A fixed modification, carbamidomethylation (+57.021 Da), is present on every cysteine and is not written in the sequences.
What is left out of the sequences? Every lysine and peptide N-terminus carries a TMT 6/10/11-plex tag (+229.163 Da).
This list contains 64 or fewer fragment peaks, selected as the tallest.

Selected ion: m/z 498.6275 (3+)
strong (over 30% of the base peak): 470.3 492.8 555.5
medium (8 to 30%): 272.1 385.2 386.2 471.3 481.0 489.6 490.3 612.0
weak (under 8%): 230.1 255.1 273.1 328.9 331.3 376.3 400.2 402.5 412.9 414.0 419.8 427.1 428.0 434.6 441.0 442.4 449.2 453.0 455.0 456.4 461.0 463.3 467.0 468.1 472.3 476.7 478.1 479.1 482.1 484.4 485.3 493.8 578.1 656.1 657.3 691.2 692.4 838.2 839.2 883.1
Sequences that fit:
1. GFSGLFTGLIPR - 99%
Mods: only the fixed ones; Calculated mass: 1492.8605 Da; Precursor error: +0.1 ppm; Explained intensity: 65%; Protein's organism: Mus musculus; Precursor neutral mass: 1492.861 Da; Residues the ladder does not order: G1-L5, G8-L9, P11-R12
Annotation:
492.8	precursor-H2O(3+)
555.5	b9(2+) or y5
470.3	b7(2+)
612.0	b10(2+)
489.6	b8-H2O(2+)
385.2	y3
272.1	y2
419.8	b6(2+)
328.9	y6(2+)
402.5	y7(2+)
691.2	b5
692.4	b5 isotope

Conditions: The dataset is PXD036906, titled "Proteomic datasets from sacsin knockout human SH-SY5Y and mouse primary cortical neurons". The sample was obtained from Mus musculus. Digestion: trypsin. Which fragmentation method? CID. The fragment scans are low resolution (about ±0.5 m/z).